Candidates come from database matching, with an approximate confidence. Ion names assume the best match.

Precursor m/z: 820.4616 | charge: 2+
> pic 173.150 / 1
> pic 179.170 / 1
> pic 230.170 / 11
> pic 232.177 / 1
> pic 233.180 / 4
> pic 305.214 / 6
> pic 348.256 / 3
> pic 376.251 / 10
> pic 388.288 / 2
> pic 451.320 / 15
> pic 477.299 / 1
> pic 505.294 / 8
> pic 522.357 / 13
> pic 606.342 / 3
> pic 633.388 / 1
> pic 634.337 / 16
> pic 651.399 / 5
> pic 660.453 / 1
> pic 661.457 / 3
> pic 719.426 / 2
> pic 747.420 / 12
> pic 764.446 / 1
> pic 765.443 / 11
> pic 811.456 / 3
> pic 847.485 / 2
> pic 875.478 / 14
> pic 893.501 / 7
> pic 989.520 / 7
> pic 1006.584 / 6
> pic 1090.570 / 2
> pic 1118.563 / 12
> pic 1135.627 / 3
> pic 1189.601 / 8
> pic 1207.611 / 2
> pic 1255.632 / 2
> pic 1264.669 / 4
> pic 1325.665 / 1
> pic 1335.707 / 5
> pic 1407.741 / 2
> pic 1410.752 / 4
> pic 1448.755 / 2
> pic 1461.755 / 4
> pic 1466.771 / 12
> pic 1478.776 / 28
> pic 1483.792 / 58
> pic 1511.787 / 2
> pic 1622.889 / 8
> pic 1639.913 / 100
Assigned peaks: 451.320 -> y1 +K[TMTpro], 522.357 -> y2 +A, 651.399 -> y3 +E, 765.443 -> y4 +N, 893.501 -> y5 +Q, 1006.584 -> y6 +L, 1135.627 -> y7 +E, 1264.669 -> y8 +E, 376.251 -> b1 +[TMTpro]-A, 505.294 -> b2 +E, 634.337 -> b3 +E, 747.420 -> b4 +L, 875.478 -> b5 +Q, 989.520 -> b6 +N, 1118.563 -> b7 +E, 1189.601 -> b8 +A, 633.388 -> y3-H2O, 348.256 -> a1, 477.299 -> a2, 606.342 -> a3, 719.426 -> a4, 847.485 -> a5, 1090.570 -> a7, 811.456 -> p-H2O²⁺, 1639.913 -> p, 305.214 -> cleaved tag
Call: [TMTpro]-AEELQNEAK[TMTpro] 99%
Elemental formula: C58[13C]14H120N14[15N]4O24; Theoretical neutral mass: 1638.9074 Da; Mass error: +0.8 ppm; Bond coverage: 8 of 8; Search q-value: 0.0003

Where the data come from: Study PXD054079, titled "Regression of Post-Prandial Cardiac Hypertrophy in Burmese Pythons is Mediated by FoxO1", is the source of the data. The sample material stems from Python bivittatus. Peptides were generated by digestion with trypsin. Spectrometer: Q Exactive HF-X. Fragments with a clear isotope pattern were recalculated as singly charged ions.